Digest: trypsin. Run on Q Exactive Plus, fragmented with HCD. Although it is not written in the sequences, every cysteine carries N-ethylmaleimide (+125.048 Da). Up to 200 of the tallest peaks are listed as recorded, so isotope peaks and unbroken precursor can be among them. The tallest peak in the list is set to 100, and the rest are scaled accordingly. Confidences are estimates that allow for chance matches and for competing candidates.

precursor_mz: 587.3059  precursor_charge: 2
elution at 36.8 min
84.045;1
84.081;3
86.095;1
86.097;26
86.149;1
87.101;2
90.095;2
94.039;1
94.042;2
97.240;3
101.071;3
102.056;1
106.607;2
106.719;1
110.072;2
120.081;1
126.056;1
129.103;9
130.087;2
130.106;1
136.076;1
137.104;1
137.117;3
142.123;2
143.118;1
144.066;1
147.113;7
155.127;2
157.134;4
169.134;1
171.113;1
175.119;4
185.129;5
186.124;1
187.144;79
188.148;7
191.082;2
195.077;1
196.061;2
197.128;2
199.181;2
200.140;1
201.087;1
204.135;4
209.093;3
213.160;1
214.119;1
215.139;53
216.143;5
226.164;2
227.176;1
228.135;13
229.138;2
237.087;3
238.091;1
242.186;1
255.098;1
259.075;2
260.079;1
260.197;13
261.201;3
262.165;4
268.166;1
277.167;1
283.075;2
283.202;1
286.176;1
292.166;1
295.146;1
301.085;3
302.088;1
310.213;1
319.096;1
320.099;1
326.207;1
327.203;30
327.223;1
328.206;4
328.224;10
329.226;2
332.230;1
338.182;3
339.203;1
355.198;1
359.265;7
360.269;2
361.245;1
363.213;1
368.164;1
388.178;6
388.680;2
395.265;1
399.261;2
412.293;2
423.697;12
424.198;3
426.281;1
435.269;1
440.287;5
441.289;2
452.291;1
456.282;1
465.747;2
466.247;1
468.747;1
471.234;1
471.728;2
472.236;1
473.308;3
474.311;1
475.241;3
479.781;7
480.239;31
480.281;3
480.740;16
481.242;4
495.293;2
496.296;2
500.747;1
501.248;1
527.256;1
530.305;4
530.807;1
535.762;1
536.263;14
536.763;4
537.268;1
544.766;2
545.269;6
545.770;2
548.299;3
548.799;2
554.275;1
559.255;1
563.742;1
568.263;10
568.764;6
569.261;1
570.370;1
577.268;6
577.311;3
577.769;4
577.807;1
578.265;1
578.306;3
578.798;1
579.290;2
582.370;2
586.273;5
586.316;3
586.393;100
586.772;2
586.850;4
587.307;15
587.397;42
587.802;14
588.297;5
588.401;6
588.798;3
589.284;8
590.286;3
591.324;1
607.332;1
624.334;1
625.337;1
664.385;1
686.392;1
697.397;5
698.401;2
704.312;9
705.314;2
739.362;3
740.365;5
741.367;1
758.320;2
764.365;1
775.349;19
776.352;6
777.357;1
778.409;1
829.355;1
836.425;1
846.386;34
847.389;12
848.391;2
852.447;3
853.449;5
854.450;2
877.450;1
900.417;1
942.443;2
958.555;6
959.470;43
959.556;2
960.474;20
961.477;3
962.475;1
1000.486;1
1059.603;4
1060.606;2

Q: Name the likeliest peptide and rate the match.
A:
1. TILAADNHYR - 99%

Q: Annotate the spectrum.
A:
86.097  immonium L/I
87.101  immonium L/I isotope
110.072  immonium H
136.076  immonium Y
157.134  int. LA-CO
175.119  y1
185.129  int. LA
187.144  a2
188.148  a2 isotope
197.128  b2-H2O
199.181  int. IL-CO
215.139  b2
216.143  b2 isotope
227.176  int. IL
310.213  b3-H2O
328.224  b3
329.226  b3 isotope
338.182  y2
388.178  y6 2+
388.680  y6 2+ isotope
399.261  b4
423.697  y7 2+
424.198  y7 2+ isotope
452.291  b5-H2O
471.234  y8-H2O 2+
471.728  y8-NH3 2+
475.241  y3
480.239  y8 2+
480.740  y8 2+ isotope
481.242  y8 2+ 2nd isotope
587.307  p 2+
589.284  y4
590.286  y4 isotope
704.312  y5
705.314  y5 isotope
758.320  y6-NH3
775.349  y6
776.352  y6 isotope
777.357  y6 2nd isotope
829.355  y7-NH3
836.425  b8
846.386  y7
847.389  y7 isotope
848.391  y7 2nd isotope
942.443  y8-NH3
959.470  y8
960.474  y8 isotope
961.477  y8 2nd isotope
962.475  y8 3rd isotope

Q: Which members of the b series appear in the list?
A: b2, b3, b4 and b8.

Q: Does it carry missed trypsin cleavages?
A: The peptide contains none.

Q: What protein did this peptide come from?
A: WD repeat-containing protein 26 homolog (CG7611, Q7K0L4), residues 459 to 468.